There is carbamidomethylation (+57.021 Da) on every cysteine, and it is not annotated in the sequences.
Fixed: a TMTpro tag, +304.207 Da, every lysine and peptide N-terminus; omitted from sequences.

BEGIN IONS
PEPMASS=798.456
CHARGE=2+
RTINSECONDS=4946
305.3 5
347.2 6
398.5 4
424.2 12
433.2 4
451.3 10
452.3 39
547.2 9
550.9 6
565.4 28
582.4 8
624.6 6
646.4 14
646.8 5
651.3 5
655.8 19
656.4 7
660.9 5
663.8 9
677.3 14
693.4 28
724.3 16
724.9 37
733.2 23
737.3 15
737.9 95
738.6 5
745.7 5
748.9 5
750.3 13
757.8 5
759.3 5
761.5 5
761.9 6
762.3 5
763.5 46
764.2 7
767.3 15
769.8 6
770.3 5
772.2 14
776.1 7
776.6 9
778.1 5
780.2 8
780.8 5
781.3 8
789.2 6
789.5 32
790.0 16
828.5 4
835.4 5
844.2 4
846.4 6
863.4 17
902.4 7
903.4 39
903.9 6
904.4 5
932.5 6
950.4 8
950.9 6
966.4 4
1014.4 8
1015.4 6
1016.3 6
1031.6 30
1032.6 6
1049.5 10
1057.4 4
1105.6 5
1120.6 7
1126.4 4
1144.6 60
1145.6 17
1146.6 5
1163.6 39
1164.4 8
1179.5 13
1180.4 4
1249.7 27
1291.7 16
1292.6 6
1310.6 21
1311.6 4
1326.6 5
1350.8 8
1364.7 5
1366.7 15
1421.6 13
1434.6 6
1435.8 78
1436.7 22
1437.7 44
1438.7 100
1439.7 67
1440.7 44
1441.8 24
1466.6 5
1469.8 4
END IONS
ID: FLQGLSVAETAR, 0.99
Calculated monoisotopic mass: 1594.9003 Da
Matched intensity: 30%
Cleavages seen: 11 of 11
Order taken from the database: none
Interpreted peaks: 347.2 y3 | 424.2 a1 | 452.3 b1 or y9++ | 547.2 y5 | 565.4 b2 | 646.4 y6 | 693.4 b3 | 733.2 y7 | 750.3 b4 | 789.5 p-H2O++ | 828.5 y8-H2O | 835.4 a5 | 863.4 b5 | 903.4 y9 | 932.5 b6-H2O | 950.4 b6 | 1014.4 y10-NH3 | 1031.6 y10 | 1049.5 b7 | 1120.6 b8 | 1144.6 y11 | 1145.6 y11 iso1 | 1249.7 b9 | 1350.8 b10 | 1421.6 b11

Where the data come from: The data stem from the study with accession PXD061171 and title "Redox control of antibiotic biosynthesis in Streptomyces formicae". Sample species: Streptomyces formicae. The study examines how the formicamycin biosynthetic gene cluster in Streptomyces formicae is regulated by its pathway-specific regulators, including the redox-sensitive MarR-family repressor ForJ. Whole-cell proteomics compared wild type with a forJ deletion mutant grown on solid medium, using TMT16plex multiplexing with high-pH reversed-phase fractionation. Cleaved with trypsin. How were the spectra acquired? On Orbitrap Eclipse, using CID. Low-resolution MS/MS; allow 0.5 m/z on fragment masses.